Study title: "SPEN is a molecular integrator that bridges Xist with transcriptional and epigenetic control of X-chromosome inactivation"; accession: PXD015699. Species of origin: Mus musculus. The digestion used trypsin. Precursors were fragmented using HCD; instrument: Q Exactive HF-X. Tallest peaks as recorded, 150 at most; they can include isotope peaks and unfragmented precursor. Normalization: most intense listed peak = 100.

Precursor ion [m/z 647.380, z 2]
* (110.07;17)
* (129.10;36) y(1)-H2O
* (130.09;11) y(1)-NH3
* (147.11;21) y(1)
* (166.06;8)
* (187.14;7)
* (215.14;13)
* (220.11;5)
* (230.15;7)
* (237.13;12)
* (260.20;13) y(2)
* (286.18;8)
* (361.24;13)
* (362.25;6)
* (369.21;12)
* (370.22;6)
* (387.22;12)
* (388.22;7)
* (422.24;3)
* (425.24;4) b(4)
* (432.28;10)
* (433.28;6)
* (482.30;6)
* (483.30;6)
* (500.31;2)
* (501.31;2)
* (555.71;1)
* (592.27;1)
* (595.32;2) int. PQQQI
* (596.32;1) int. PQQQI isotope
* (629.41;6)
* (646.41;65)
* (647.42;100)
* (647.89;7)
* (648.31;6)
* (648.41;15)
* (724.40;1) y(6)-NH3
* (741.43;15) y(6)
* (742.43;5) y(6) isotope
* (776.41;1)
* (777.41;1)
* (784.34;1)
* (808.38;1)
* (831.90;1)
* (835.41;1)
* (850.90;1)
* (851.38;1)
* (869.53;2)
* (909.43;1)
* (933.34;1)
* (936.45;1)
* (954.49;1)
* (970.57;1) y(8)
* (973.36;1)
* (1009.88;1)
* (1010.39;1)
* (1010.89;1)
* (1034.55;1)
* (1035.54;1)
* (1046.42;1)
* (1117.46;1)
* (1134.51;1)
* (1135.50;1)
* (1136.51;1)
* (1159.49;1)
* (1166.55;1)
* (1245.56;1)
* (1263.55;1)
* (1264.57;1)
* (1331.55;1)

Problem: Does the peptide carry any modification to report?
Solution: Yep: cyclisation to pyroglutamate on the N-terminus.

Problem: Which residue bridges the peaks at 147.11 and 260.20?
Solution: A gap of 113.09 fits leucine or isoleucine (L/I), residue mass 113.08.

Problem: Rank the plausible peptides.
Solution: {"[Gln->pyro-Glu]-QVLTKPQQQIK": "confident"}